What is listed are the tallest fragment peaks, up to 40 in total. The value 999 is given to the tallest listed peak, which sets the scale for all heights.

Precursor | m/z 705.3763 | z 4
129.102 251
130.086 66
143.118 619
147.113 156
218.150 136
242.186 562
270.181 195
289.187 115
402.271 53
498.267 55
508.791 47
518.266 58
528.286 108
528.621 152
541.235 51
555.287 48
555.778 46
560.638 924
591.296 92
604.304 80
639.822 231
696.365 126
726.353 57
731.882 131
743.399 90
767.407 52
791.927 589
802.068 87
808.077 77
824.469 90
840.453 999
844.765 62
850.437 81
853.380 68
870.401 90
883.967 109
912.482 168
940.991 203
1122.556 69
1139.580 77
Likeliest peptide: (+57.02)-LVKPGASNNGGSPPC(+57.02)VVRGGAGGAGAALAAK [35%]
Observed mass: 2817.476 Da
Peak identities: y1-H2O 129.102 | y1-NH3 130.086 | a1 143.118 | y1 147.113 | y2 218.150 | a2 242.186 | b2 270.181 | y3 289.187 | y4 402.271 | b10++ 498.267 | b11-NH3++ 518.266 | y18+++ 528.286 | y18+++ isotope 528.621 | PGASNN internal 541.235 | y19+++ 560.638 | y17++ 743.399 | y18++ 791.927 | b8 824.469 | y19++ 840.453 | y29+++ 850.437 | y20++ 883.967 | y21++ 912.482 | y22++ 940.991 | b12-NH3 1122.556 | b12 1139.580

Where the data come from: The sample derives from Trichoplusia ni. Sample details: strain: High Five cells; material: purified recombinant human UBR4/KCMF1/CALM1 complex with copurified insect proteins; extract: HisTrap affinity and size-exclusion purification. Digestion protease: trypsin. Instrument: Orbitrap Exploris 480 (fragmentation by HCD).